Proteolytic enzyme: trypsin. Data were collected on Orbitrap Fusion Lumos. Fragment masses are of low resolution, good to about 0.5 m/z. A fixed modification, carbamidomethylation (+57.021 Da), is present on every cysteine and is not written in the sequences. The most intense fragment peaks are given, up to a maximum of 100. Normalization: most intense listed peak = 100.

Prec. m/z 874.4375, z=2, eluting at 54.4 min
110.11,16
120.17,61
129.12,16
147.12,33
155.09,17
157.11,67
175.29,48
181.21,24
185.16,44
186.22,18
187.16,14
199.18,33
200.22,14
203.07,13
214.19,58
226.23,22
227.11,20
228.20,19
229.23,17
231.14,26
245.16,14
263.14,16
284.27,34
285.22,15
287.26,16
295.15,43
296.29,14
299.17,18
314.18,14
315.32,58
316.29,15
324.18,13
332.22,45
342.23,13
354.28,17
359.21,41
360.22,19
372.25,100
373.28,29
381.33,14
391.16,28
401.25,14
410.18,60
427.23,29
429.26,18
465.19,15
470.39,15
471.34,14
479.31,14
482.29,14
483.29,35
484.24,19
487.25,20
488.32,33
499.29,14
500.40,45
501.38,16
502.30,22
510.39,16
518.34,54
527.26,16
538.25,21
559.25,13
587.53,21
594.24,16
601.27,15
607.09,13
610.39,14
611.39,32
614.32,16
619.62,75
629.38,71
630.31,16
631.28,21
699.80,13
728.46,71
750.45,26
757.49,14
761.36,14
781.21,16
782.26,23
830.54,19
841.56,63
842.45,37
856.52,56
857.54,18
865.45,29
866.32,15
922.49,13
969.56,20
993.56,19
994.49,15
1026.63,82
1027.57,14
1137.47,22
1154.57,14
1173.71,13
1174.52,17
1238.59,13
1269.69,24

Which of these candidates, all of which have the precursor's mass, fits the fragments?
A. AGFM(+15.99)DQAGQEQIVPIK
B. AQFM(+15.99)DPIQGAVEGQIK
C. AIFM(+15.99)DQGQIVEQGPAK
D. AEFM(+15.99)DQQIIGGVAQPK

Choice C, AIFM(+15.99)DQGQIVEQGPAK.

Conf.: 99%
Annotation: y4+ 372.25; y10+ 1026.63; y7+ 728.46; y6+ 629.38; a2+ 157.11; y8+ 841.56; immonium F 120.17; y3+ 315.32; y5+ 500.40; b3+ 332.22; b2+ 185.16; y8+ 13C 842.45; y1+ 147.12; y6-H2O+ 611.39; prec-H2O++ 865.45; y4+ 13C 373.28; y12+ 1269.69; y9+ 969.56; y4-H2O+ 354.28; b5+ 594.24; y5+ 13C 501.38; y1-H2O+ 129.12; y6+ 13C 630.31; y11+ 1154.57; b7-H2O+ 761.36; y10+ 13C 1027.57; b3-H2O+ 314.18; y5-H2O+ 482.29; b4+ 479.31